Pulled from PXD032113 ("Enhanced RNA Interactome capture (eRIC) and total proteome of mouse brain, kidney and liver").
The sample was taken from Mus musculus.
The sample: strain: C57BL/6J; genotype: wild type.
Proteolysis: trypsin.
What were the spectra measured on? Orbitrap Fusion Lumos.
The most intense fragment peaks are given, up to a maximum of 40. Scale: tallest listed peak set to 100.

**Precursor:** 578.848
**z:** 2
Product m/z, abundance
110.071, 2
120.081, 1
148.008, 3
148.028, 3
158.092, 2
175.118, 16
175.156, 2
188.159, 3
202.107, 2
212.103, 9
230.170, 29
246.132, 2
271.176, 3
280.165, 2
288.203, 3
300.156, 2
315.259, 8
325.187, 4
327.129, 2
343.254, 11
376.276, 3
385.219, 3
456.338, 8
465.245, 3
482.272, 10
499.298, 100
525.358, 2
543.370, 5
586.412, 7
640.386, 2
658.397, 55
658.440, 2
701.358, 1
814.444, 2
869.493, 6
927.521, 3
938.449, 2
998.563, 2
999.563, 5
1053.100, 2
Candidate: [+229.1629]-ILSDPNIR
Estimated probability: 0.99
Elemental formula: C48[13C]4H90N13[15N]O15
Backbone bonds with an ion: 6 of 7
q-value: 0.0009
Marked peaks:
- y1 +R, 175.12
- y2 +I, 288.20
- y4 +PN, 499.30
- y6 +SD, 701.36
- y7 +L, 814.44
- b1 +[+229.1629]-I, 343.25
- b2 +L, 456.34
- b3 +S, 543.37
- b4 +D, 658.40
- b6 +PN, 869.49
- y1-NH3, 158.09
- y2-NH3, 271.18
- y3-NH3, 385.22
- y4-NH3, 482.27
- b3-H2O, 525.36
- b4-H2O, 640.39
- a1, 315.26
- int(PN), 212.10
- int(PNI), 325.19
- int(DPN), 327.13
- tag ion, 230.17